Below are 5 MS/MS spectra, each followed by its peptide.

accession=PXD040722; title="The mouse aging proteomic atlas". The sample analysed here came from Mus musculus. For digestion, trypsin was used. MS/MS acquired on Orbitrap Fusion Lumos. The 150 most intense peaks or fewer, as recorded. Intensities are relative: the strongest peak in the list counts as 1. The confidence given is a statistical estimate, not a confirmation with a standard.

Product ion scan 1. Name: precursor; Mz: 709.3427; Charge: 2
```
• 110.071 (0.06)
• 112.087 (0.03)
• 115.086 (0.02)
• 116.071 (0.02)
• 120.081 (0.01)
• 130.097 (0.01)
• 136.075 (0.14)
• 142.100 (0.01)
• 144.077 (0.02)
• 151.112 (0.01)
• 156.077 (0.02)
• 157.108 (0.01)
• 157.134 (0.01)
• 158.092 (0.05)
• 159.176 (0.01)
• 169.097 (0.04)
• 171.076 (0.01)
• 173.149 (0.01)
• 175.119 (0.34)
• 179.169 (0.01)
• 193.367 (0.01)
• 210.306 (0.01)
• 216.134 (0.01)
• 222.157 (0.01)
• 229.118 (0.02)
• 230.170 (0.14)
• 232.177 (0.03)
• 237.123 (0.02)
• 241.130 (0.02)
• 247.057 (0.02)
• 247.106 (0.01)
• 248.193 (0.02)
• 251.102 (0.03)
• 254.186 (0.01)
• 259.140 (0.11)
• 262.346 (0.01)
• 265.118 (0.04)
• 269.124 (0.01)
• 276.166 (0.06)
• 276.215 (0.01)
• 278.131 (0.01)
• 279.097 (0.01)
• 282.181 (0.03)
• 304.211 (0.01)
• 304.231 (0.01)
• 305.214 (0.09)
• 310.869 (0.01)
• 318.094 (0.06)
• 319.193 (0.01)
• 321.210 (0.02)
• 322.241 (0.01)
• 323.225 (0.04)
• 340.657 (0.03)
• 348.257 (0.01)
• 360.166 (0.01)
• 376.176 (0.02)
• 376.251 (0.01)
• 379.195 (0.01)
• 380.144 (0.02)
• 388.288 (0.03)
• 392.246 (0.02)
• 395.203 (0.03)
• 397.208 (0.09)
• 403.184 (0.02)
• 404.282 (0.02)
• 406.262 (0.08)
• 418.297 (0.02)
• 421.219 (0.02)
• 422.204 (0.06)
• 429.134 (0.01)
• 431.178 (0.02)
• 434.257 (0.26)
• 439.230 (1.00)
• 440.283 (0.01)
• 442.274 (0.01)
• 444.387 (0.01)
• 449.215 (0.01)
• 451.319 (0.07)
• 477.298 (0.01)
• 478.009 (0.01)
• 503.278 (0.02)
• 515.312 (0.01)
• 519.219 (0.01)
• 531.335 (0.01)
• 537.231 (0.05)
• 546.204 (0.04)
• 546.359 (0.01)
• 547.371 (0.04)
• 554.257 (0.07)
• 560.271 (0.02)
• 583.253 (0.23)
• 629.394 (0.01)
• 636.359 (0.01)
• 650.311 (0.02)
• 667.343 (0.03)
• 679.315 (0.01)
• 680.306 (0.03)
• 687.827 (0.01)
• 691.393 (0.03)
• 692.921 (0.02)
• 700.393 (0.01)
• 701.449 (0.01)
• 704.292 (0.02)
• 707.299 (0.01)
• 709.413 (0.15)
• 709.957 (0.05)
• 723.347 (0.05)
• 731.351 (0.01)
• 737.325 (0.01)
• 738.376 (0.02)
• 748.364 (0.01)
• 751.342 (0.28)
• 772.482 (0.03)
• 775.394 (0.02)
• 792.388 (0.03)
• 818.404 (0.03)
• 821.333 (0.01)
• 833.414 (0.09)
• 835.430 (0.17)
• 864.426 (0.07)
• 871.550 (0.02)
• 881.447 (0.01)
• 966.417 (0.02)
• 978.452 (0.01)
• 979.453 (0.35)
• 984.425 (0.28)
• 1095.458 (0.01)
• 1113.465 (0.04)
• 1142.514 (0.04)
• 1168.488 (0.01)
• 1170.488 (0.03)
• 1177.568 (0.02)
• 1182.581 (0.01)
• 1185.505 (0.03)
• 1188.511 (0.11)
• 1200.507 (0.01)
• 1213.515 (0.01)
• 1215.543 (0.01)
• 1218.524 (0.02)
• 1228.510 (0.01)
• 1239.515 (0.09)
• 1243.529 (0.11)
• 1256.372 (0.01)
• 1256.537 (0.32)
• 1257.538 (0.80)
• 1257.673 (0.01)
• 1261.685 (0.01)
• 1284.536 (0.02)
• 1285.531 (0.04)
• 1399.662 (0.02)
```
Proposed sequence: [+304.2071]-EC[+45.9877]PAIDYTR
Chance of being right: 0.90
Other candidates: -
Measured neutral mass: 1416.671 Da
Peak assignments: 112.09 (Imm-R-NH3) | 136.08 (Imm-Y) | 157.11 (y1-H2O) | 158.09 (y1-NH3) | 169.10 (int. PA) | 175.12 (y1) | 229.12 (int. ID) | 237.12 (int. YT-CO) | 247.06 (int. C[+45.9877]P) | 247.11 (int. YT-H2O) | 251.10 (int. DY-CO) | 259.14 (y2-NH3) | 265.12 (int. YT) | 276.17 (y2) | 279.10 (int. DY) | 282.18 (int. PAI) | 305.21 (tag ion) | 318.09 (int. C[+45.9877]PA) | 380.14 (int. DYT) | 397.21 (int. PAID) | 406.26 (a1) | 421.22 (y3-H2O) | 422.20 (y3-NH3) | 431.18 (int. C[+45.9877]PAI) | 434.26 (b1) | 439.23 (y3) | 537.23 (y4-NH3) | 554.26 (y4) | 560.27 (int. PAIDY) | 583.25 (b2) | 650.31 (y5-NH3) | 667.34 (y5) | 680.31 (b3) | 723.35 (a4) | 738.38 (y6) | 751.34 (b4) | 818.40 (y7-NH3) | 835.43 (y7) | 864.43 (b5) | 966.42 (y8-H2O) | 979.45 (b6) | 984.43 (y8) | 1142.51 (b7)

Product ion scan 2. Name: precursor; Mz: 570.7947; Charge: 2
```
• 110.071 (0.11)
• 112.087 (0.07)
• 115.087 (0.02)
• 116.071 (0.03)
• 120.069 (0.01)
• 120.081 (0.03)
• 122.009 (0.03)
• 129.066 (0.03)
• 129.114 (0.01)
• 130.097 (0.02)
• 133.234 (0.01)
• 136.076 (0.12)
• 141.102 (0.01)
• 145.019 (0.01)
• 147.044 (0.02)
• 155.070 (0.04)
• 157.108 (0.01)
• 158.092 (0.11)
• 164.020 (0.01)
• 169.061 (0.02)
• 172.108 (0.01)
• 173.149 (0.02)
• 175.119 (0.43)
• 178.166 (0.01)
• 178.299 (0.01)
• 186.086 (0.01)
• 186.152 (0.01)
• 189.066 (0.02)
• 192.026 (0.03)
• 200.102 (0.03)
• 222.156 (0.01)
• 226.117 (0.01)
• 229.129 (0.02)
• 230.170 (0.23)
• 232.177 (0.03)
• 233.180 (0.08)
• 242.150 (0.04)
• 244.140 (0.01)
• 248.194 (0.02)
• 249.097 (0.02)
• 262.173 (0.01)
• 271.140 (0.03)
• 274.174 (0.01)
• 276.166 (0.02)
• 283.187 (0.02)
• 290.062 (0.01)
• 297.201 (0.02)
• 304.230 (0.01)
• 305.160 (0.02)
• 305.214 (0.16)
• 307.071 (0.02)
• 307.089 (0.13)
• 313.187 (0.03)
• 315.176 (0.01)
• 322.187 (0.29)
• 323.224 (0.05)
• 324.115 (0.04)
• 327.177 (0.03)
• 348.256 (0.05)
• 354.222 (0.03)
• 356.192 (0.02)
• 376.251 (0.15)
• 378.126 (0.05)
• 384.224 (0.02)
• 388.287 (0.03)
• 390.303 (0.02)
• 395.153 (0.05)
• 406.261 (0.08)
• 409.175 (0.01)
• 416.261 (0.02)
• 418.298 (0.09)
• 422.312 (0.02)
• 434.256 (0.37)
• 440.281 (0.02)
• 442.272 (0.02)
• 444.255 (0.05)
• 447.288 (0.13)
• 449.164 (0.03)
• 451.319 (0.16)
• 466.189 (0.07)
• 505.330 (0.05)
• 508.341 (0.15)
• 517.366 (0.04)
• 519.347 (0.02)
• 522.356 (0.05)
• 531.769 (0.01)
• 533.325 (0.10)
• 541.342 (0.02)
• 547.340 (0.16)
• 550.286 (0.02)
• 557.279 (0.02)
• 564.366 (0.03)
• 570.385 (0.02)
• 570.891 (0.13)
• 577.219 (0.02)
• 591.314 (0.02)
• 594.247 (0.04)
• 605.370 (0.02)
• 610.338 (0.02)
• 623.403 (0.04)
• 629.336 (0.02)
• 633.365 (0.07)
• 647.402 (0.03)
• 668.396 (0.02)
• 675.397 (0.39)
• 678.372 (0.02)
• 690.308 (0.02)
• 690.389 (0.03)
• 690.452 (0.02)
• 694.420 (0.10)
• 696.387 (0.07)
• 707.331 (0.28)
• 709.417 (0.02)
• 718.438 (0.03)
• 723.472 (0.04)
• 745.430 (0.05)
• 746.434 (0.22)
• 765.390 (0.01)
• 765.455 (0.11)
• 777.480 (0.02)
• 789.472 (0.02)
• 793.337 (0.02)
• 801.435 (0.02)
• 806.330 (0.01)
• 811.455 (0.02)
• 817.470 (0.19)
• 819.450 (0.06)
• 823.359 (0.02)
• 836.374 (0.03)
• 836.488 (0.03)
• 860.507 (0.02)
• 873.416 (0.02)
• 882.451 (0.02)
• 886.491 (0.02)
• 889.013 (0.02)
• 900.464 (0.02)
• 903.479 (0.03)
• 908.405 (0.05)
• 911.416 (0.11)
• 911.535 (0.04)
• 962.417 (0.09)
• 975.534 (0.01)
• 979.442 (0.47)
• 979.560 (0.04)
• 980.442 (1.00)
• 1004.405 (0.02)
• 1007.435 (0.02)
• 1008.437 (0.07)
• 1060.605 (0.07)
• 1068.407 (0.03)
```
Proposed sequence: [+304.2071]-ELQAAC[+45.9877]R
Chance of being right: 0.90
Other candidates: -
Measured neutral mass: 1139.575 Da
Peak assignments: 112.09 (Imm-R-NH3) | 129.11 (Imm-R) | 157.11 (y1-H2O) | 158.09 (y1-NH3) | 175.12 (y1) | 271.14 (int. QAA) | 305.21 (tag ion) | 307.09 (y2-NH3) | 313.19 (int. LQA) | 324.12 (y2) | 378.13 (y3-NH3) | 384.22 (int. LQAA) | 395.15 (y3) | 406.26 (a1) | 434.26 (b1) | 449.16 (y4-NH3) | 466.19 (y4) | 519.35 (a2) | 547.34 (b2) | 577.22 (y5-NH3) | 594.25 (y5) | 647.40 (a3) | 675.40 (b3) | 690.31 (y6-NH3) | 707.33 (y6) | 718.44 (a4) | 746.43 (b4) | 789.47 (a5) | 817.47 (b5)

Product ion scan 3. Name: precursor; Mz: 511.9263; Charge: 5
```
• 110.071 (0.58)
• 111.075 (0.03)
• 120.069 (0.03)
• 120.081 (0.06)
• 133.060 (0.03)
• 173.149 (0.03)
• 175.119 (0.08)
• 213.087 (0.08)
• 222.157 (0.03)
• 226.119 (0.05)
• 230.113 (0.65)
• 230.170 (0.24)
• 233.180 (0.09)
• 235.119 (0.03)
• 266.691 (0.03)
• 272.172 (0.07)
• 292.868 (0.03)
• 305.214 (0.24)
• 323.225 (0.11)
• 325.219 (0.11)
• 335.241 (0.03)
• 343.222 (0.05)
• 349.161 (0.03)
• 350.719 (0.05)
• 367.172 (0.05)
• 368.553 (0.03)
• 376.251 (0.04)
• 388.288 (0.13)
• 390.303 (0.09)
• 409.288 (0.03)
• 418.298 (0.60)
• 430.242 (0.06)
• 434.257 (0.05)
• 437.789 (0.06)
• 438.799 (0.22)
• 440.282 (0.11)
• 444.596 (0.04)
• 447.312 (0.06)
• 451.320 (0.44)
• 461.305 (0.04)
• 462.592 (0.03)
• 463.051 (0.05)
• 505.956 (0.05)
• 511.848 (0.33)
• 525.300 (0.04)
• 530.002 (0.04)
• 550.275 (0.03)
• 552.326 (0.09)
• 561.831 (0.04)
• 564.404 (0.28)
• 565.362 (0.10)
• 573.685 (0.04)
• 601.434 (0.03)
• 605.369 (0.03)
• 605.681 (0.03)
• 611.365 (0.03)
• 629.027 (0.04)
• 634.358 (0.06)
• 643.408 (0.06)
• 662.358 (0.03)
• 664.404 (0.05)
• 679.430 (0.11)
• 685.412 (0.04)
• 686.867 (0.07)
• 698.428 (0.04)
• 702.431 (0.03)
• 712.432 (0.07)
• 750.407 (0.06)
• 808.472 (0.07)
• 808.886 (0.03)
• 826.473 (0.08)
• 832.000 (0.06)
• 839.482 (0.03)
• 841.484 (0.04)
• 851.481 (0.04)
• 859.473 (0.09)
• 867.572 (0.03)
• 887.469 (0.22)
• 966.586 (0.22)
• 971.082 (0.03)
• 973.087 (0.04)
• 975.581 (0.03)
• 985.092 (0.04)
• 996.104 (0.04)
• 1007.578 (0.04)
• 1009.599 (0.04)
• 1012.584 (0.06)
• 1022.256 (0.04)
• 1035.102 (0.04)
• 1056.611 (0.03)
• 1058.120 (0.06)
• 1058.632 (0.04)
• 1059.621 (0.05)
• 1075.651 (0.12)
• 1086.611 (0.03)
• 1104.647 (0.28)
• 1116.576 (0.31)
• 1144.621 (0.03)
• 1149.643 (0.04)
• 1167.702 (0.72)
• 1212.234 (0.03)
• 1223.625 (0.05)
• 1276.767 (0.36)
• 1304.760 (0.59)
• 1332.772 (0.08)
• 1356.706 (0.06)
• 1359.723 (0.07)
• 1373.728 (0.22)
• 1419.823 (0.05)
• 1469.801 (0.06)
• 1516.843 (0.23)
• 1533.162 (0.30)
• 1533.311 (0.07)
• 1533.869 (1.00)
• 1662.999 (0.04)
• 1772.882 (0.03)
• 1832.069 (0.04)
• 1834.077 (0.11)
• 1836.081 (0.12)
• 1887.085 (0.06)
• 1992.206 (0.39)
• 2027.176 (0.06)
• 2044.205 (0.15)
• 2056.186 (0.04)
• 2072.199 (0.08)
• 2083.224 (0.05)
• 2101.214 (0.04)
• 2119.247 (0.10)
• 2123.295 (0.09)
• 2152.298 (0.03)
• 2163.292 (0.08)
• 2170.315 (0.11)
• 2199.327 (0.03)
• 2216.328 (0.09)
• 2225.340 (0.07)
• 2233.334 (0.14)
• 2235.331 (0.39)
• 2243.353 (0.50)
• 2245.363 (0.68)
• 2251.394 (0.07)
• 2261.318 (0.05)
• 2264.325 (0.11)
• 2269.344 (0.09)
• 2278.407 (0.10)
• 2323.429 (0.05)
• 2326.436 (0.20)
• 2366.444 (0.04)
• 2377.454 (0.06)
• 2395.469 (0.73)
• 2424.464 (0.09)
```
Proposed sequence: (+304.21)-K(+304.21)RPPVK(+304.21)EEDLK(+304.21)
Chance of being right: 0.90
Other candidates: -
Formula: C91[13C]28H203N21[15N]8O30
Measured neutral mass: 2554.595 Da
Peak assignments: 305.21 (tag ion) | 438.80 (b2-NH3^2) | 447.31 (b2^2) | 451.32 (y1) | 564.40 (y2) | 679.43 (y3) | 685.41 (y6^2) | 702.43 (b10^3) | 808.47 (y4) | 832.00 (y9^2) | 1663.00 (y9) | 1992.21 (b9)

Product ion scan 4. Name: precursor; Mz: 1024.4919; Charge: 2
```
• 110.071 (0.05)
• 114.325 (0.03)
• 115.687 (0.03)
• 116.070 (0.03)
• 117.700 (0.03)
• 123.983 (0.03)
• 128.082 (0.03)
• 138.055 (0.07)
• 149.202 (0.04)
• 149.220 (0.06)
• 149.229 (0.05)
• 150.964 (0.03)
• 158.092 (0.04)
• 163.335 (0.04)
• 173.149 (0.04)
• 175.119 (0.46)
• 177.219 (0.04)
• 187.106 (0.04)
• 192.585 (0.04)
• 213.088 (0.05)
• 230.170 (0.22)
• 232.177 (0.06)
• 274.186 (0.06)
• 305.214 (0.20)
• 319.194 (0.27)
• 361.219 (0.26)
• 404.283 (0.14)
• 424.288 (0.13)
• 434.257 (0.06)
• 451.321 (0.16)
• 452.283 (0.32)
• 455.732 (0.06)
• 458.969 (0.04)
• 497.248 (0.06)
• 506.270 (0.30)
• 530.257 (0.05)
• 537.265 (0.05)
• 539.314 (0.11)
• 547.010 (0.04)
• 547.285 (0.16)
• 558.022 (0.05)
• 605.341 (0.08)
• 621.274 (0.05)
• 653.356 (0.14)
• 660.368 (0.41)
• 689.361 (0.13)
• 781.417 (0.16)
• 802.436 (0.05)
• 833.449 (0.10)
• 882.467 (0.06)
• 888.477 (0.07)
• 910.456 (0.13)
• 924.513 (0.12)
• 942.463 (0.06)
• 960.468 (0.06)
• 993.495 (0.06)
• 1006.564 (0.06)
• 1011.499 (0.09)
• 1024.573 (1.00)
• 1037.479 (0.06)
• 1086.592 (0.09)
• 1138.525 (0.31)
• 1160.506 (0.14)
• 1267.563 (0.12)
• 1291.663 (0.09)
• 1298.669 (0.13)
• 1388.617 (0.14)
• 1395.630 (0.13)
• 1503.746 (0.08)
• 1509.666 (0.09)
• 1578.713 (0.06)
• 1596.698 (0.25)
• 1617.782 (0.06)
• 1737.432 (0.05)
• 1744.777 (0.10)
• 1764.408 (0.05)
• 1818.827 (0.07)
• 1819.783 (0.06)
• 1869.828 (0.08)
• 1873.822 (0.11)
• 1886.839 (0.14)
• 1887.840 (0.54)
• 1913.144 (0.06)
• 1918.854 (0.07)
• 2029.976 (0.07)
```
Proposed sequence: [+304.2071]-FSNQETC[+45.9877]VEIGESVR
Chance of being right: 0.90
Other candidates: -
Measured neutral mass: 2046.969 Da
Peak assignments: 158.09 (y1-NH3) | 175.12 (y1) | 187.11 (int. SV) | 274.19 (y2) | 305.21 (tag ion) | 361.22 (y3) | 424.29 (a1) | 452.28 (b1) | 530.26 (y5-NH3) | 539.31 (b2) | 547.29 (y5) | 653.36 (b3) | 660.37 (y6) | 781.42 (b4) | 882.47 (a5) | 888.48 (y8) | 910.46 (b5) | 993.50 (b6-H2O) | 1011.50 (b6) | 1037.48 (y9) | 1138.53 (y10) | 1160.51 (b7) | 1267.56 (y11) | 1388.62 (b9) | 1395.63 (y12) | 1509.67 (y13) | 1596.70 (y14)

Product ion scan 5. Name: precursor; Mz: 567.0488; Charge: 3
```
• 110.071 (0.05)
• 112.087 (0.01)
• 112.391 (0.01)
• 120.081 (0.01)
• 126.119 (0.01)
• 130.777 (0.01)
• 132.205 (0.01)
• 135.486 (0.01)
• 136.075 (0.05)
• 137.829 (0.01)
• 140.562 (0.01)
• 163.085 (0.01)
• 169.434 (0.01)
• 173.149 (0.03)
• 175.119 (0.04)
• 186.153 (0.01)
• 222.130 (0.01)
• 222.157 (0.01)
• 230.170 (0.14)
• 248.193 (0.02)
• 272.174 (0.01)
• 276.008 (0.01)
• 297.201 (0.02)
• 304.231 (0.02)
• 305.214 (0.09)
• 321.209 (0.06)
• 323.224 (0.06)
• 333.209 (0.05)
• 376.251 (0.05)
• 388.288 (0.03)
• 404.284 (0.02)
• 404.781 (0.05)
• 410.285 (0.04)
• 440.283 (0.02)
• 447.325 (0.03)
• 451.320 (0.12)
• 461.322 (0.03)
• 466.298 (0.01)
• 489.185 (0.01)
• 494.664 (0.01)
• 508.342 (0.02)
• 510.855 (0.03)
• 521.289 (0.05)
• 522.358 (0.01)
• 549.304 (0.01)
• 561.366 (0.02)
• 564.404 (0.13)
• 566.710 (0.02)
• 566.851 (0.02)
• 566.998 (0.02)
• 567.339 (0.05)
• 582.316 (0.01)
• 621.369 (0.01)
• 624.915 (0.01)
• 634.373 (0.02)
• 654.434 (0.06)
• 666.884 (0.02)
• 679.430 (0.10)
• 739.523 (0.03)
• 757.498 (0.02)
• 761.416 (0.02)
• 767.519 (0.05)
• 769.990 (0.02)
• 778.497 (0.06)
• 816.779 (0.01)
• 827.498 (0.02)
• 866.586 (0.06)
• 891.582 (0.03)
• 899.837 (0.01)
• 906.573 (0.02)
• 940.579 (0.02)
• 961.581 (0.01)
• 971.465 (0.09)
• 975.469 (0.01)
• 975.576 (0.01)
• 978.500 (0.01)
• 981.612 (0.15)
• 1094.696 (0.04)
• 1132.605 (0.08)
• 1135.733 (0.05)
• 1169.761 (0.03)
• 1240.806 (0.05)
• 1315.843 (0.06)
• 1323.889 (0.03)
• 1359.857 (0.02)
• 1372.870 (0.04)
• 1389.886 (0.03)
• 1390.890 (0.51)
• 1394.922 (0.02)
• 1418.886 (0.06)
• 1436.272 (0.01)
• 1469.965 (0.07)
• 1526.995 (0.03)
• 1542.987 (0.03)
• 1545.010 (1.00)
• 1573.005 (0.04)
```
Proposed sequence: (+304.21)-K(+304.21)AIVDLK(+304.21)
Chance of being right: 0.90
Other candidates: -
Formula: C60[13C]21H142N12[15N]6O19
Measured neutral mass: 1698.125 Da
Peak assignments: 126.12 (tag reporter) | 305.21 (tag ion) | 404.78 (b2^2) | 451.32 (y1) | 461.32 (b3^2) | 510.86 (b4^2) | 561.37 (prec-NH3^3) | 564.40 (y2) | 624.92 (b6^2) | 679.43 (y3) | 778.50 (y4) | 891.58 (y5) | 1135.73 (b5)